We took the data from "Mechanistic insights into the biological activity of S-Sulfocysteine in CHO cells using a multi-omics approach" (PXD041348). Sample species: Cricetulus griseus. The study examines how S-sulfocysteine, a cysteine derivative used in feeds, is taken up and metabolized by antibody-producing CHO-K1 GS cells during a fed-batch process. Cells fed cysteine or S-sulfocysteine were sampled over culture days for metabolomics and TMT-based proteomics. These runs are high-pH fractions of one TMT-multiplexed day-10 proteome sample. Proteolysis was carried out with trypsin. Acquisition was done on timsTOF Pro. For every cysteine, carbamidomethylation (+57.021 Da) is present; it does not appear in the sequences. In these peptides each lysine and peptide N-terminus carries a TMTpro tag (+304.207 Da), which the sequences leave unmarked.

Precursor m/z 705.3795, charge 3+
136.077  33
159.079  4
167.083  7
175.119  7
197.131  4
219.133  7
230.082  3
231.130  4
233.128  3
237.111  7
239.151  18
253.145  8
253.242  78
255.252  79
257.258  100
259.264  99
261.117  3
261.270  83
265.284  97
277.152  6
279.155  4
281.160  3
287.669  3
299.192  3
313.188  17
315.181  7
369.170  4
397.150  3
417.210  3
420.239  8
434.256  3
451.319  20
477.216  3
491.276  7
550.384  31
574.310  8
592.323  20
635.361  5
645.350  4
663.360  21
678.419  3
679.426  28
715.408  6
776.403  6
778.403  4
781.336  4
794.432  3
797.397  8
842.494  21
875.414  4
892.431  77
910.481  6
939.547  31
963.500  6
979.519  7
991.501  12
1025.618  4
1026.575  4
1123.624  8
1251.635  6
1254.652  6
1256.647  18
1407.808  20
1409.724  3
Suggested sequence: DATANDVPSPYEVK
Estimated probability: 99%
Molecular formula: C81[13C]14H150N18[15N]4O31; Calculated monoisotopic mass: 2113.1188 Da; Mass error: -1.0 ppm; Explained intensity: 31%; Backbone bonds with an ion: 12 of 13; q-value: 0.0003; Precursor neutral mass: 2113.117 Da; Residues the ladder does not order: N5-D6
Fragment assignments:
136.077  33 <immonium Y>
159.079  4 <none>
167.083  7 <none>
175.119  7 <none>
197.131  4 <none>
219.133  7 <none>
230.082  3 <none>
231.130  4 <none>
233.128  3 <none>
237.111  7 <none>
239.151  18 <none>
253.145  8 <none>
253.242  78 <none>
255.252  79 <none>
257.258  100 <none>
259.264  99 <none>
261.117  3 <none>
261.270  83 <none>
265.284  97 <none>
277.152  6 <none>
279.155  4 <none>
281.160  3 <none>
287.669  3 <none>
299.192  3 <none>
313.188  17 <none>
315.181  7 <none>
369.170  4 <none>
397.150  3 <none>
417.210  3 <none>
420.239  8 <b1>
434.256  3 <none>
451.319  20 <y1>
477.216  3 <none>
491.276  7 <b2>
550.384  31 <y2>
574.310  8 <b3-H2O>
592.323  20 <b3>
635.361  5 <a4>
645.350  4 <b4-H2O>
663.360  21 <b4>
678.419  3 <none>
679.426  28 <y3>
715.408  6 <none>
776.403  6 <none>
778.403  4 <none>
781.336  4 <none>
794.432  3 <none>
797.397  8 <none>
842.494  21 <y4>
875.414  4 <b6-NH3>
892.431  77 <b6>
910.481  6 <none>
939.547  31 <y5>
963.500  6 <a7>
979.519  7 <none>
991.501  12 <b7>
1025.618  4 <none>
1026.575  4 <y6>
1123.624  8 <y7>
1251.635  6 <none>
1254.652  6 <none>
1256.647  18 <none>
1407.808  20 <none>
1409.724  3 <none>